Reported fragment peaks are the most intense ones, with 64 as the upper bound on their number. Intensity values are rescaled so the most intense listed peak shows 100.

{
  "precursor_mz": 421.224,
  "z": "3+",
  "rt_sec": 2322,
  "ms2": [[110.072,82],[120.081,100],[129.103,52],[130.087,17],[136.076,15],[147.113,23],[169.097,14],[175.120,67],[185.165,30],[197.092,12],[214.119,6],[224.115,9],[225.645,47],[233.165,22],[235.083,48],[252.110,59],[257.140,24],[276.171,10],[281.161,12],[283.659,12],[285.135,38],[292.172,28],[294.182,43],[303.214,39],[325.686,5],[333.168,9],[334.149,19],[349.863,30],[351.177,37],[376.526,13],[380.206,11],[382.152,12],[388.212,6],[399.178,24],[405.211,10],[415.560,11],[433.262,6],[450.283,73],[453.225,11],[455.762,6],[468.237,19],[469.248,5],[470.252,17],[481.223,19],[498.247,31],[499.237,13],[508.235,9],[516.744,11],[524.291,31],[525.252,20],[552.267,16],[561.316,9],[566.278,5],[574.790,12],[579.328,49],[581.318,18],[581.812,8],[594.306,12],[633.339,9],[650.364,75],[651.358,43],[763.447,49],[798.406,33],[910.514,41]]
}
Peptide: VNHFIAEFKR isolated at M+1
Certainty: very likely, 90%
Also possible: nothing close
Calculated mass: 1259.6775 Da
Protein: Heat shock cognate 71 kDa protein (HSPA8, P11142)
Residues the ladder does not order: none
Assignments:
175.120,y1
303.214,y2
450.283,y3
225.645,y3²⁺
579.328,y4
650.364,y5
325.686,y5²⁺
763.447,y6
910.514,y7
455.762,y7²⁺
524.291,y8²⁺
349.863,y8³⁺
581.318,y9²⁺
214.119,b2
351.177,b3
498.247,b4
433.262,y3-NH3
561.316,y4-H2O
281.161,y4-H2O²⁺
633.339,y5-NH3
197.092,b2-NH3
333.168,b3-H2O
334.149,b3-NH3
481.223,b4-NH3
594.306,b5-NH3
470.252,a4
224.115,internal NH-CO
252.110,internal NH
257.140,internal HF-CO
276.171,internal FK
285.135,internal HF
399.178,internal NHF
405.211,internal EFK
110.072,Imm-H
120.081,Imm-F

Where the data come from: The sample was taken from Homo sapiens. The method of fragmentation was HCD.